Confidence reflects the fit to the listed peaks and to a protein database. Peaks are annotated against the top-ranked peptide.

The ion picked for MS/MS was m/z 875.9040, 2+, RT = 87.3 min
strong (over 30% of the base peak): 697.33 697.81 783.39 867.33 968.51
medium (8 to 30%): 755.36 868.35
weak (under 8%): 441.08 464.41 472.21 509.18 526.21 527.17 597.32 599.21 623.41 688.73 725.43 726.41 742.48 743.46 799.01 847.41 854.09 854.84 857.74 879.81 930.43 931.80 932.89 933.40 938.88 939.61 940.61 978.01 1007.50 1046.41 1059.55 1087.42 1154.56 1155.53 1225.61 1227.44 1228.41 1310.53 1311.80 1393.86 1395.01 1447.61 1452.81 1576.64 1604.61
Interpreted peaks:
m/z 441.08: y3
m/z 526.21: b5
m/z 597.32: b6
m/z 623.41: y5-H2O
m/z 697.81: y12^2
m/z 783.39: b7
m/z 867.33: y7
m/z 868.35: y7 13C
m/z 968.51: y8
m/z 1154.56: y9
m/z 1225.61: y10
m/z 1310.53: b12
m/z 1393.86: y12
m/z 1395.01: y12 13C
m/z 1447.61: b13
m/z 1576.64: b14
Match: IEDPAAWTPESIHER (high, 99%)
Formula: C77H115N21O26
Calculated mass: 1749.8322 Da
Precursor error: -22.1 ppm
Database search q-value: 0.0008
From protein: Ketose-bisphosphate aldolase class-II (dsmv_0439, S7UXR3)
Organism: Desulfococcus multivorans
Residues the ladder does not order: I1-D3, P4-A5, P9-I12

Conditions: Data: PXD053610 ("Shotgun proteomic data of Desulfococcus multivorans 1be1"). Organism of origin: Desulfococcus multivorans DSM 2059. Digestion enzyme: trypsin. Data were collected on Bruker Daltonics amaZon series. Expect fragment mass errors of up to 0.5 m/z.